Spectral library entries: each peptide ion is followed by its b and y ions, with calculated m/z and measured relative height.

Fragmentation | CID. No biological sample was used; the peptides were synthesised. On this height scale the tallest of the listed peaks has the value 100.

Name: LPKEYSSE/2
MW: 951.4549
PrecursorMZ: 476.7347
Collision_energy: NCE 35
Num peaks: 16
148.060 7 y1
211.144 5 b2
235.092 14 y2
322.124 2 y3
339.239 3 b3
371.666 2 y6++
403.208 4 b7++
420.193 100 y7++
468.282 20 b4
485.188 1 y4
614.230 2 y5
631.345 11 b5
718.377 18 b6
742.325 27 y6
805.409 23 b7
839.378 42 y7

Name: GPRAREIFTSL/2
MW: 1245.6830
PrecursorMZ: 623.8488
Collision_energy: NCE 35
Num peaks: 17
219.134 20 y2
269.664 15 b5++
311.183 10 b3
320.182 25 y3
334.185 45 b6++
382.220 10 b4
390.727 10 b7++
464.262 30 b8++
467.250 10 y4
514.785 25 b9++
538.321 25 b5
546.812 25 y9++
558.301 100 b10++
580.334 15 y5
595.338 20 y10++
865.478 10 y7
936.515 25 y8

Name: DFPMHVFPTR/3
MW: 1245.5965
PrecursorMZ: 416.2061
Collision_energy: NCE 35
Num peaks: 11
175.119 1 y1
260.648 11 y4++
263.103 21 b2
360.155 1 b3
373.219 6 y3
378.711 1 y6++
437.699 7 b7++
444.231 4 y7++
492.758 100 y8++
520.288 9 y4
566.292 8 y9++

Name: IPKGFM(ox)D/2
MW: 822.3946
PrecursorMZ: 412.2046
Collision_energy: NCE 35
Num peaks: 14
134.045 7 y1
211.144 8 b2
281.080 4 y2
307.136 2 y5++
339.239 5 b3
345.686 33 b6++
355.663 100 y6++
396.261 10 b4
428.149 2 y3
485.170 3 y4
543.329 7 b5
613.265 22 y5
690.364 6 b6
710.318 91 y6

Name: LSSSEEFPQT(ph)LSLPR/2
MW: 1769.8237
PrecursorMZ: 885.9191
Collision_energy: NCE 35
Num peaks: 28
272.172 13 y2
375.187 2 b4
385.256 25 y3
472.288 50 y4
496.252 4 y8++
504.230 3 b5
569.786 9 y9++
585.372 12 y5
633.273 10 b6
634.308 3 y10++
698.829 14 y11++
742.345 7 y12++
766.386 9 y6
780.341 25 b7
785.861 3 y13++
829.377 11 y14++
877.394 20 b8
894.444 8 y7
991.497 100 y8
1005.452 5 b9
1138.566 36 y9
1186.466 2 b10
1267.608 3 y10
1299.550 16 b11
1386.583 11 b12
1396.651 1 y11
1483.683 2 y12
1499.667 12 b13

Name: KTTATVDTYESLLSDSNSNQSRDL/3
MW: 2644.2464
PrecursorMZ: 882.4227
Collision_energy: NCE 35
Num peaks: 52
247.129 2 y2
309.664 2 y5++
359.193 2 b7++
402.235 5 b4
403.230 15 y3
409.716 5 b8++
467.223 6 y8++
490.262 19 y4
491.248 5 b9++
503.282 4 b5
510.739 6 y9++
555.769 6 b10++
568.252 1 y10++
602.351 19 b6
611.768 17 y11++
618.321 10 y5
655.827 6 b12++
668.310 16 y12++
712.369 25 b13++
717.378 9 b7
724.852 12 y13++
732.363 20 y6
755.885 32 b14++
768.368 22 y14++
813.399 51 b15++
818.425 25 b8
819.396 21 y7
832.890 62 y15++
856.915 21 b16++
913.936 35 b17++
933.438 21 y8
957.452 22 b18++
964.945 2 y17++
981.489 5 b9
1014.474 25 b19++
1020.470 9 y9
1022.459 10 y18++
1071.993 9 y19++
1078.503 68 b20++
1110.531 5 b10
1122.019 14 b21++
1135.497 11 y10
1158.035 7 y21++
1197.563 6 b11
1200.070 100 b22++
1208.559 2 y22++
1222.529 21 y11
1257.583 25 b23++
1310.647 14 b12
1335.614 6 y12
1423.731 7 b13
1510.764 2 b14

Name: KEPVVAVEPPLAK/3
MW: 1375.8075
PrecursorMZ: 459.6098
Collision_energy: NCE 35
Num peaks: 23
147.113 1 y1
218.150 2 y2
258.145 2 b2
263.173 11 y5++
277.171 1 b5++
312.689 23 b6++
327.695 5 y6++
362.224 53 b7++
377.229 24 y7++
412.747 17 y8++
426.745 100 b8++
428.287 11 y4
454.266 4 b4
525.340 98 y5
553.334 22 b5
580.340 1 b11++
615.858 3 b12++
624.372 53 b6
654.382 48 y6
723.440 15 b7
753.451 14 y7
824.488 3 y8
852.483 3 b8